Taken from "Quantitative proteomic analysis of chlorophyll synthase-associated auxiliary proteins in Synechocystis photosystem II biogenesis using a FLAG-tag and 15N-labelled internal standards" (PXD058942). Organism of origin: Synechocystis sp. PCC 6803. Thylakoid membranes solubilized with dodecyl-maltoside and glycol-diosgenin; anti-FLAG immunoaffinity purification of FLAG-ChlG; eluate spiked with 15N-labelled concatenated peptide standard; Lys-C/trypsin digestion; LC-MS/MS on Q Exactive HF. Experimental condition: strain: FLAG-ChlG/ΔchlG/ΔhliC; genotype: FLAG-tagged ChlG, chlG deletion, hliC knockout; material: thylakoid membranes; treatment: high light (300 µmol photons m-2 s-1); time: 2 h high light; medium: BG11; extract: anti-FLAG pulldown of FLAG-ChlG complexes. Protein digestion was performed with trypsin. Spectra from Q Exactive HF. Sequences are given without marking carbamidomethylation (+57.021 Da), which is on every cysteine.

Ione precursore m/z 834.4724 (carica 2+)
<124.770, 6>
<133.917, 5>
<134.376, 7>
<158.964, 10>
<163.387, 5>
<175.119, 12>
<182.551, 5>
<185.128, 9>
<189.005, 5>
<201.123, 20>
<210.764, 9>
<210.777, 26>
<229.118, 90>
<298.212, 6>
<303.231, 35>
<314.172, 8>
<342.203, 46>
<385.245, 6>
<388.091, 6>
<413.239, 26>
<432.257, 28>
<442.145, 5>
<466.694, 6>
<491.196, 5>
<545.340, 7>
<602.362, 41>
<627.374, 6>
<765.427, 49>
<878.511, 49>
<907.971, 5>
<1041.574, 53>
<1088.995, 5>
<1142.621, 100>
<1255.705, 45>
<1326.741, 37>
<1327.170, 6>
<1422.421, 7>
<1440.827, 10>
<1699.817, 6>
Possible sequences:
1) VEIALTYLYGIGLSR | 99%
PTMs: none
Theoretical neutral mass: 1666.9294 Da
Error: +0.5 ppm
Share of listed intensity explained: 79%
Source protein: Small ribosomal subunit protein uS13 (rpsM, P73299)
Assignments: 175.119: y(1); 185.128: int. IA; 201.123: a(2); 229.118: b(2); 298.212: int. IAL; 314.172: int. EIA; 342.203: b(3); 385.245: a(4); 413.239: b(4); 432.257: y(4); 545.340: y(5); 602.362: y(6); 627.374: b(6); 765.427: y(7); 878.511: y(8); 1041.574: y(9); 1142.621: y(10); 1255.705: y(11); 1326.741: y(12)